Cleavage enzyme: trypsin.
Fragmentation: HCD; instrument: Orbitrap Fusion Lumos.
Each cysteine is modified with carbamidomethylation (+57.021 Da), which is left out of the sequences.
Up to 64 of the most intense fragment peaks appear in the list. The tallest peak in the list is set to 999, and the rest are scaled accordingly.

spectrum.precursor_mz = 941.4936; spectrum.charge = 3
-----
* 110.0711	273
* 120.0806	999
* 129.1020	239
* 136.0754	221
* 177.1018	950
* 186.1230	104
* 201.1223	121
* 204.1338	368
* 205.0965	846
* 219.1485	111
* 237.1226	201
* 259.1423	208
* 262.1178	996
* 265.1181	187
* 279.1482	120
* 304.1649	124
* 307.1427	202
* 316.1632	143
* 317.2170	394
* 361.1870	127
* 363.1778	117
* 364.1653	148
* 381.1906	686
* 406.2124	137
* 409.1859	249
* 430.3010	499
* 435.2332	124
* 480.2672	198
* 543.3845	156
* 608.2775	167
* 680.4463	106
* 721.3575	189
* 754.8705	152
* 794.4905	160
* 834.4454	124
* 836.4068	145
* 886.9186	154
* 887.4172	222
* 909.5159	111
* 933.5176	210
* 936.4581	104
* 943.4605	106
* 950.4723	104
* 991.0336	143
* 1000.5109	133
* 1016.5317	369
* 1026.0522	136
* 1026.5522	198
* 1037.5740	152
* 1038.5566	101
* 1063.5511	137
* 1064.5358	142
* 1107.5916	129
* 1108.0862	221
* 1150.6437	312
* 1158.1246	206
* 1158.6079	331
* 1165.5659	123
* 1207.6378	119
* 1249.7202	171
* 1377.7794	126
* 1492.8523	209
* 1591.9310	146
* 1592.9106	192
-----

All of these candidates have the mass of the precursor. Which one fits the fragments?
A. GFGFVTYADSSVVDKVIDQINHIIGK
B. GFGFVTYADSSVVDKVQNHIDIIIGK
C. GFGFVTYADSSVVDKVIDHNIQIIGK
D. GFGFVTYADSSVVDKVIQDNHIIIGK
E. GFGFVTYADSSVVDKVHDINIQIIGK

GFGFVTYADSSVVDKVIQDNHIIIGK, choice D. Matched b and y ion counts: 16 for A, 15 for B, 15 for C, 19 for D and 14 for E.

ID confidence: 99%
Peaks accounted for: 204.1338 = y2; 317.2170 = y3; 430.3010 = y4; 543.3845 = y5; 680.4463 = y6; 794.4905 = y7; 909.5159 = y8; 1037.5740 = y9; 1150.6437 = y10; 1249.7202 = y11; 1492.8523 = y13; 1591.9310 = y14; 1026.0522 = y19++; 1107.5916 = y20++; 1158.1246 = y21++; 1207.6378 = y22++; 205.0965 = b2; 262.1178 = b3; 409.1859 = b4; 129.1020 = y1-H2O; 186.1230 = y2-H2O; 177.1018 = a2; 381.1906 = a4; 201.1223 = VT internal; 237.1226 = TY-CO internal; 265.1181 = TY internal; 304.1649 = GFV internal; 110.0711 = Imm-H; 120.0806 = Imm-F; 136.0754 = Imm-Y; 1026.5522 = y19++ M+1; 1108.0862 = y20++ M+1